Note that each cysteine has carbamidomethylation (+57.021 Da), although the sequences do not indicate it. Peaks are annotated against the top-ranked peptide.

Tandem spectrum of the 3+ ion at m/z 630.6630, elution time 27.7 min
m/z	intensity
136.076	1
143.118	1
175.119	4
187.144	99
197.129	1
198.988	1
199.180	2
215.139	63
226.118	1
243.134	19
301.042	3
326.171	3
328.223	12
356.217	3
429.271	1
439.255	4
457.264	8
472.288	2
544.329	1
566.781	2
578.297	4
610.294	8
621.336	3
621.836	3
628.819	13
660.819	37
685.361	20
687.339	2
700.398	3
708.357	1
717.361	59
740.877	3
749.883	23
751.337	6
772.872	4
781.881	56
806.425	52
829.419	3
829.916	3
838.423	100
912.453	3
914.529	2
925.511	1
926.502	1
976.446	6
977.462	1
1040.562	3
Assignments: 175.119 (y1), 187.144 (a2), 197.129 (b2-H2O), 215.139 (b2), 226.118 (internal PQ), 243.134 (internal LE), 328.223 (b3), 356.217 (internal ILE), 429.271 (a4), 439.255 (b4-H2O), 457.264 (b4), 566.781 (y10²⁺), 578.297 (y11-CH4SO²⁺), 610.294 (y11²⁺), 628.819 (y12-CH4SO²⁺), 660.819 (y12²⁺), 685.361 (y13-CH4SO²⁺), 687.339 (y7-CH4SO), 708.357 (y13-H2O²⁺), 717.361 (y13²⁺), 740.877 (b14-NH3²⁺), 749.883 (y14-CH4SO²⁺), 751.337 (y7), 772.872 (y14-H2O²⁺), 781.881 (y14²⁺), 806.425 (y15-CH4SO²⁺), 829.419 (y15-H2O²⁺), 829.916 (y15-NH3²⁺), 838.423 (y15²⁺), 912.453 (y9-CH4SO), 914.529 (b8), 976.446 (y9)
Possible peptides:
#1 TILEITSRPQPSSSAM[Oxidation]R (99%)
Mods: oxidation on M16
Precursor mass error: -0.3 ppm
Matched intensity: 95%
Backbone bonds with an ion: 9 of 16
Protein match: Dedicator of cytokinesis protein 4 (DOCK4, Q8N1I0)
Position in protein: 889-905
Species: Homo sapiens
Measured neutral mass: 1888.967 Da

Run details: Organism of origin: Homo sapiens. Recorded for this sample: strain: A549; material: cells; treatment: TNF-alpha; extract: FLAG-TNF receptor complex pull-down, in-gel digestion; method: SILAC labelling; fraction: 2. Digestion of the proteins employed trypsin. These are HCD spectra.